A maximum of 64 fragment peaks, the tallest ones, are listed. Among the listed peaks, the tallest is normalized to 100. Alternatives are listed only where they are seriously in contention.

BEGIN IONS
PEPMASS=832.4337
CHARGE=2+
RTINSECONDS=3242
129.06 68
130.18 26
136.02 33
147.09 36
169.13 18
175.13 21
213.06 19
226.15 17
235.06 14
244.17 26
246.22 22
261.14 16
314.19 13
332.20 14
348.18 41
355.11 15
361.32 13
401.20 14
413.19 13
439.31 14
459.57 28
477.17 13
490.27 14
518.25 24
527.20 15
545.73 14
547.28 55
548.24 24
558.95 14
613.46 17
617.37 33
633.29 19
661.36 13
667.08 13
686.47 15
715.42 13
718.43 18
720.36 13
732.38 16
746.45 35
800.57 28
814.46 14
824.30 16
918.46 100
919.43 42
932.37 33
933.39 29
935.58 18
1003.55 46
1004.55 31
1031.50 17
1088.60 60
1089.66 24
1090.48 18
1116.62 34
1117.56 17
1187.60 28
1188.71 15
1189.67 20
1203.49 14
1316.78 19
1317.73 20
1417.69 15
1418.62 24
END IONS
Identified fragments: 147.09 is y1+ +K; 332.20 is y3+ +KG; 617.37 is y6+ +GDL; 1003.55 is y10+; 1116.62 is y11+ +L; 558.95 is y11++; 1187.60 is y12+ +A; 1316.78 is y13+ +E; 235.06 is b2+ +M(ox)S; 348.18 is b3+ +I; 477.17 is b4+ +E; 548.24 is b5+ +A; 661.36 is b6+ +L; 129.06 is y1-H2O+; 314.19 is y3-H2O+; 633.29 is a6+; 715.42 is y14++ or y7-NH3+; 732.38 is y7+ or b7+; 932.37 is y9+ or b9+; 1004.55 is y10+ isotope; 1117.56 is y11+ isotope; 1188.71 is y12+ isotope; 1317.73 is y13+ isotope
Shortlist:
#1 M(ox)SIEALASLDGDLKGK (almost certain)
Modified residues: oxidation on M1; Calculated monoisotopic mass: 1662.8498 Da; Backbone bonds with an ion: 8 of 15; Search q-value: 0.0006; Neutral mass: 1662.853 Da; Order not fixed by the main ion series: M1-S2, A7-D10, G11-L13, K14-G15

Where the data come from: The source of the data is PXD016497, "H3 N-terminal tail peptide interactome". The biological source of the sample is Xenopus laevis. Sample details: material: egg extract; extract: biotinylated H3.3 N-terminal tail peptide pull-down, streptavidin beads. Proteolytic enzyme: trypsin. The instrument in this experiment was Orbitrap Fusion; ions were fragmented by HCD. MS2 resolution: low (0.5 m/z tolerance).